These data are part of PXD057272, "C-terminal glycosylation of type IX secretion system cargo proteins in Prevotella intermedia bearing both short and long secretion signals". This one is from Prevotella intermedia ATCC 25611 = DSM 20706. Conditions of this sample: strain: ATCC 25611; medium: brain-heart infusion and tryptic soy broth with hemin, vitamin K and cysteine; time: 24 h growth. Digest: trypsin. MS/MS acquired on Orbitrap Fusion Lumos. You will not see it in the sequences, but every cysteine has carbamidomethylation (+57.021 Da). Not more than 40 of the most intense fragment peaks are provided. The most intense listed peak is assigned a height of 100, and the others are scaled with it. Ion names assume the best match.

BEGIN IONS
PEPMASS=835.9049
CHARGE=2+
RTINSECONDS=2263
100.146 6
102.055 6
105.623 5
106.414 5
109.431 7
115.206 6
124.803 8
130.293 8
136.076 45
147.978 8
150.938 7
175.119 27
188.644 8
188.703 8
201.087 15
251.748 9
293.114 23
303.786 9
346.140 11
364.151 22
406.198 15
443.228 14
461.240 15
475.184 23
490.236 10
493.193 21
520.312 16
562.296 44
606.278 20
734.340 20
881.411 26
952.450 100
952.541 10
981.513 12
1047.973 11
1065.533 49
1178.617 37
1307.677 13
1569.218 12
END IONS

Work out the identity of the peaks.
175.119 (y1), 562.296 (y5), 734.340 (y7), 881.411 (y8), 952.450 (y9), 1065.533 (y10), 1178.617 (y11), 201.087 (b2), 364.151 (b3), 493.193 (b4), 606.278 (b5), 346.140 (b3-H2O), 475.184 (b4-H2O), 102.055 (a1), 293.114 (int(YE)), 406.198 (int(YEL)), 136.076 (imm Y)

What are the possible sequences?
EAYELIAFGDSKGDR (prob. 99%)

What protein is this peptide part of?
Haloacid dehalogenase (CLI71_04505, A0A2A6EGI7), residues 167 to 181 (other genes whose proteins hold it: 2).